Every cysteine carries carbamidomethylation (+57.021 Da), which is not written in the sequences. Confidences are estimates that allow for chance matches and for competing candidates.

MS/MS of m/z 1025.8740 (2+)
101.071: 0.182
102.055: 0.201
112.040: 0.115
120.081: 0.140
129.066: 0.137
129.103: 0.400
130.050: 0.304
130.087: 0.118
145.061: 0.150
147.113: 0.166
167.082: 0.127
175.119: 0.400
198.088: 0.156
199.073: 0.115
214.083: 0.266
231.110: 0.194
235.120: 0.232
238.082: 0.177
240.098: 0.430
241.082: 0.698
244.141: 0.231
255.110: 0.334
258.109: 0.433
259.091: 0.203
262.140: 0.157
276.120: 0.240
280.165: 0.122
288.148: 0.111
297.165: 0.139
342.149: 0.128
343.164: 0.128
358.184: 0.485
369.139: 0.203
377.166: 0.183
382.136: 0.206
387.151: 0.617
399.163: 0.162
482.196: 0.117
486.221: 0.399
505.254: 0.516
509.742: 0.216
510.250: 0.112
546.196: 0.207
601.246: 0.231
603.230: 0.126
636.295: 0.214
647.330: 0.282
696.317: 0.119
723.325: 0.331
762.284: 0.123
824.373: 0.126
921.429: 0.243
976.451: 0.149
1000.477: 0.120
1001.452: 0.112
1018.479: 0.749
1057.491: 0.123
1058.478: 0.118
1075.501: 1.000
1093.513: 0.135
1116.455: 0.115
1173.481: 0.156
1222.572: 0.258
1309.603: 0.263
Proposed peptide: SGS(+79.97)QGM(+15.99)SFGPPTSMFNS(+79.97)R, probability 0.85; S(+79.97)GSQGM(+15.99)SFGPPTSMFNS(+79.97)R, probability 0.10
Same sequence; the site is what is uncertain.
Share of listed intensity explained: 42%
Bonds covered: 5 of 17
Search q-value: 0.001
From protein: MIF4G domain-containing protein (NCU07868, U9WGE0)
Position in protein: 1453-1470
Observed mass: 2049.733 Da
Residues whose order the peaks leave open: S1-G2, S3-F8, P10-M14, F15-S17
What each peak is under the best match:
- 175.119: y1
- 603.230: y4
- 1116.455: y9
- 1173.481: y10
- 145.061: b2
- 244.141: y2-H3PO4
- 358.184: y3-H3PO4
- 505.254: y4-H3PO4
- 636.295: y5-H3PO4
- 723.325: y6-H3PO4
- 824.373: y7-H3PO4
- 921.429: y8-H3PO4
- 1018.479: y9-H3PO4
- 509.742: y9-H3PO4++
- 1075.501: y10-H3PO4
- 1222.572: y11-H3PO4
- 1309.603: y12-H3PO4
- 214.083: b3-H3PO4
- 399.163: b5-H3PO4
- 546.196: b6-H3PO4
- 101.071: immonium Q
- 120.081: immonium F

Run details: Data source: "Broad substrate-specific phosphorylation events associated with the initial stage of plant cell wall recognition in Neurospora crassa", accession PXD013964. Source organism: Neurospora crassa. Peptides were produced with trypsin as the protease. Data were collected on Q Exactive.